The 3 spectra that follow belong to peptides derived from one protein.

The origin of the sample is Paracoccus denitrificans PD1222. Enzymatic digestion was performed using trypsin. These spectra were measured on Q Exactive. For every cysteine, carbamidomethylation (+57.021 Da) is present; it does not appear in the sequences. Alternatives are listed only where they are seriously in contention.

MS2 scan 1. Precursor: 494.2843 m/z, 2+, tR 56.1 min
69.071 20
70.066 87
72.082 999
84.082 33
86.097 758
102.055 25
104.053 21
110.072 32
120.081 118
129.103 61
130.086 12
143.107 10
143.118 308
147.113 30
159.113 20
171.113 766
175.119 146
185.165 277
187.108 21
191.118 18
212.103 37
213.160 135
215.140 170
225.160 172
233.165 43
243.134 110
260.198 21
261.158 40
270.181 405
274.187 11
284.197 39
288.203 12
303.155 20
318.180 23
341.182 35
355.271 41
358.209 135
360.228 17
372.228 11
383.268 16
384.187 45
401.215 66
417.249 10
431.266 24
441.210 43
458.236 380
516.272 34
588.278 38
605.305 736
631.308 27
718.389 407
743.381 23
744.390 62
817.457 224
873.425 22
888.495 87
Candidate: VAVIFGPER (confidence 0.99)
Annotation: V immonium = 72.082, b2 = 171.113, L/I immonium = 86.097, y5 = 605.305, y6 = 718.389, b3 = 270.181, y4 = 458.236, a2 = 143.118, internal VI-CO = 185.165, y7 = 817.457, y1 = 175.119, internal VI = 213.160, F immonium = 120.081, P immonium = 70.066, y8 = 888.495, y3 = 401.215, y3-NH3 = 384.187, internal IF-CO = 233.165, y4-NH3 = 441.210, a4 = 355.271, internal IF = 261.158, internal AVI = 284.197, y5-NH3 = 588.278, E immonium = 102.055, internal AVIF = 431.266, internal IFG = 318.180, y5²⁺ = 303.155, internal VIF = 360.228, b4 = 383.268, internal VIFG = 417.249

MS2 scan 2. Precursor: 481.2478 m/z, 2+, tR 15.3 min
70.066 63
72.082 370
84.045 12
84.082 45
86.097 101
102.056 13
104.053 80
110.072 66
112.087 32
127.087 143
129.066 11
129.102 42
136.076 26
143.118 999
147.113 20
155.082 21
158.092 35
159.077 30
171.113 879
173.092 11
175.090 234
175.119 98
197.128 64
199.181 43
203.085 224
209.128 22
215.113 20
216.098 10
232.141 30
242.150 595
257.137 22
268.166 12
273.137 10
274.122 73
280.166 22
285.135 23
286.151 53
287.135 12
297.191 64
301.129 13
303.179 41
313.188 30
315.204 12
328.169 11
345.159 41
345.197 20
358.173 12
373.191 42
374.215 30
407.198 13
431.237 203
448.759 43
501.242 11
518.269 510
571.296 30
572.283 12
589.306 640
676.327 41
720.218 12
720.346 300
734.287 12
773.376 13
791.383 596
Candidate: AVAMASGAAGR (confidence 0.99)
Annotation: a2 = 143.118, b2 = 171.113, y7 = 589.306, y9 = 791.383, b3 = 242.150, y6 = 518.269, V immonium = 72.082, y8 = 720.346, internal AM-CO = 175.090, internal AM = 203.085, y5 = 431.237, y1 = 175.119, M immonium = 104.053, internal AMA = 274.122, y3-NH3 = 286.151, b4 = 373.191, y3 = 303.179, y1-NH3 = 158.092, R-NH3 immonium = 112.087, y7-H2O = 571.296, y4 = 374.215, y2 = 232.141, internal AS = 159.077, a4 = 345.197, y2-NH3 = 215.113, y9-H2O = 773.376, y7-NH3 = 572.283, internal ASGA = 287.135, internal GA = 129.066, y6-NH3 = 501.242, internal ASG = 216.098

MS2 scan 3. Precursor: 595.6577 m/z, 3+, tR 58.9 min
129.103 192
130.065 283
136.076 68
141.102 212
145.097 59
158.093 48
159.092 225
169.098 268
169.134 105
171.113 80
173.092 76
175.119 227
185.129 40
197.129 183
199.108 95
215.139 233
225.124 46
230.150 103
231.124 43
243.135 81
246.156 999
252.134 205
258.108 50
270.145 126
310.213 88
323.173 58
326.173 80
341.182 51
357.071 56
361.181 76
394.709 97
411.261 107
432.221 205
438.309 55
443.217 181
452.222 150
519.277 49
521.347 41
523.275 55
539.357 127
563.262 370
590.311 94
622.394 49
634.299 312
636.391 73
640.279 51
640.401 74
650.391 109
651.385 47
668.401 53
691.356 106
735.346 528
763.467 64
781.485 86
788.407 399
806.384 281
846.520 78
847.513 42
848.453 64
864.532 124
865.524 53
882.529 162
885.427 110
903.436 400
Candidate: ELTKPVLTPATAMADAR (confidence 0.99)
Annotation: y2 = 246.156, y7 = 735.346, y9 = 903.436, y5 = 563.262, y6 = 634.299, y8 = 806.384, internal PA = 169.098, a2 = 215.139, y1 = 175.119, internal PA-CO = 141.102, internal TPA-H2O = 252.134, y4 = 432.221, internal PV = 197.129, y9-H2O²⁺ = 443.217, b8 = 882.529, y9²⁺ = 452.222, internal TPA = 270.145, y9-H2O = 885.427, b6-H2O = 650.391, internal PVLT = 411.261, internal PV-CO = 169.134, internal TK = 230.150, internal TP = 199.108, internal PVL = 310.213, b7 = 781.485, b2 = 243.135, internal TP-CO = 171.113, b3-H2O = 326.173, internal AT = 173.092, y3 = 361.181, a6 = 640.401, b7-H2O = 763.467, internal AT-CO = 145.097, internal KPVL = 438.309, b6 = 668.401, internal PATA = 341.182, internal ADA = 258.108, y1-NH3 = 158.093, b2-H2O = 225.124

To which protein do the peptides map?
tRNA (cytidine/uridine-2'-O-)-methyltransferase TrmJ (trmJ, A1B8C1).

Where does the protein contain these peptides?
AVAMASGAAGR (49-59), ELTKPVLTPATAMADAR (89-105), VAVIFGPER (114-122).

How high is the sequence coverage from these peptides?
Coverage by residue: 37 of 246 (15%).